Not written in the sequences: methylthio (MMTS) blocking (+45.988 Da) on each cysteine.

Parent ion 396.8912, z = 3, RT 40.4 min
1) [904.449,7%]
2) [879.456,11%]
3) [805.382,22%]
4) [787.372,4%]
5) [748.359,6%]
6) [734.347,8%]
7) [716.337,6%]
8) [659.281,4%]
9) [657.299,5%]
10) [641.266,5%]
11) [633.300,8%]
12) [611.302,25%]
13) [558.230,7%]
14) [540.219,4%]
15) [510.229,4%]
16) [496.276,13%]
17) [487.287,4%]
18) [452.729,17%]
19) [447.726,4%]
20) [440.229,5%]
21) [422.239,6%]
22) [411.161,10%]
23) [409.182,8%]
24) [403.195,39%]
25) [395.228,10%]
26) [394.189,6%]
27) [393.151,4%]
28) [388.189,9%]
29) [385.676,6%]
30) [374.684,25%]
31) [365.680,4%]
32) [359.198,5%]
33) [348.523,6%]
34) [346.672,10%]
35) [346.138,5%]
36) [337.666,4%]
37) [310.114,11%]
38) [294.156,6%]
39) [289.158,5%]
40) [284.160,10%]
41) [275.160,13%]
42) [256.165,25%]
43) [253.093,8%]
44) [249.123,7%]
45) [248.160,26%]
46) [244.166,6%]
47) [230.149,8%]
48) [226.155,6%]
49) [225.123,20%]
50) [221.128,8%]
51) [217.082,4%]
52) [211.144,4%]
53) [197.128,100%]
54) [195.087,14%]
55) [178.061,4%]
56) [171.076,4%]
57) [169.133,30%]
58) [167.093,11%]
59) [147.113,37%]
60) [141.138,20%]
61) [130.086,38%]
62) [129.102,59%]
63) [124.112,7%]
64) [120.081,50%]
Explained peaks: 129.102 = y1-H2O, 120.081 = immonium F, 130.086 = y1-NH3, 147.113 = y1, 879.456 = y8, 226.155 = y2-H2O, 244.166 = y2, 359.198 = y6-H2O++, 440.229 = y8++, 487.287 = y4, 211.144 = b2
Call: IPVSGTFDKPK
Estimated probability: 0.95
Modified residues: none | Theoretical neutral mass: 1187.6550 Da | Error: -2.7 ppm | Matched intensity: 26% | Bonds covered: 5 of 10 | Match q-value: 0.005 | Residues whose order the peaks leave open: I1-P2, S4-F7, D8-K9

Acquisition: The biological source of the sample is Marchantia polymorpha. The proteins had been digested by trypsin. Instrument: Orbitrap Exploris 480 (fragmentation by HCD).